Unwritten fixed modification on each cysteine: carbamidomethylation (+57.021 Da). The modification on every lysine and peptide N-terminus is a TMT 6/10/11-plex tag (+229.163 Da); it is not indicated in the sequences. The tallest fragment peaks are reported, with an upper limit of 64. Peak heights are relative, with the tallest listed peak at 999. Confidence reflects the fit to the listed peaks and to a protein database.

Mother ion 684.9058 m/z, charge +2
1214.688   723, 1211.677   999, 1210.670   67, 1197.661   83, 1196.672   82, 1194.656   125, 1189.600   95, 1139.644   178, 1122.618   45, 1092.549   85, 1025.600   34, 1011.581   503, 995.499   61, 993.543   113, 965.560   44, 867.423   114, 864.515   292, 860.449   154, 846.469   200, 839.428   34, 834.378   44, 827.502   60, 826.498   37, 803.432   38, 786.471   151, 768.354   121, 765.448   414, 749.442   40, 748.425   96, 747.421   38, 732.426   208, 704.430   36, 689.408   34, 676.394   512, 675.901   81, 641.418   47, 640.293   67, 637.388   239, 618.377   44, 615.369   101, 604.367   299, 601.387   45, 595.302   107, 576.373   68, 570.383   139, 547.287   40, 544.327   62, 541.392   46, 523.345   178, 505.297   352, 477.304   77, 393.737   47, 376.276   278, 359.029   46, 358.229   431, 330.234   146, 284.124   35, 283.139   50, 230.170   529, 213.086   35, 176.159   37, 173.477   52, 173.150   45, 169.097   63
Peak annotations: 376.28 [y1+ +K]; 523.35 [y2+ +F]; 637.39 [y3+ +N]; 765.45 [y4+ +Q]; 864.52 [y5+ +V]; 1011.58 [y6+ +F]; 358.23 [b1+ +Q]; 505.30 [b2+ +F]; 604.37 [b3+ +V]; 732.43 [b4+ +Q]; 846.47 [b5+ +N]; 993.54 [b6+ +F]; 748.43 [y4-NH3+]; 330.23 [a1+]; 477.30 [a2+]; 576.37 [a3+]; 704.43 [a4+]; 675.90 [parent-H2O++]; 676.39 [parent-NH3++]; 230.17 [whole tag]
Proposed peptide: QFVQNFK (99%)
Molecular formula: C59[13C]8H103N13[15N]2O15; Organism: Chlamydomonas reinhardtii; Precursor neutral mass: 1367.797 Da; Order not fixed by the main ion series: none

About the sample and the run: The material is from Chlamydomonas reinhardtii. Conditions of this sample: material: extracellular vesicles from culture medium. Digest: trypsin. Mass spectrometer Orbitrap Fusion, fragmentation HCD.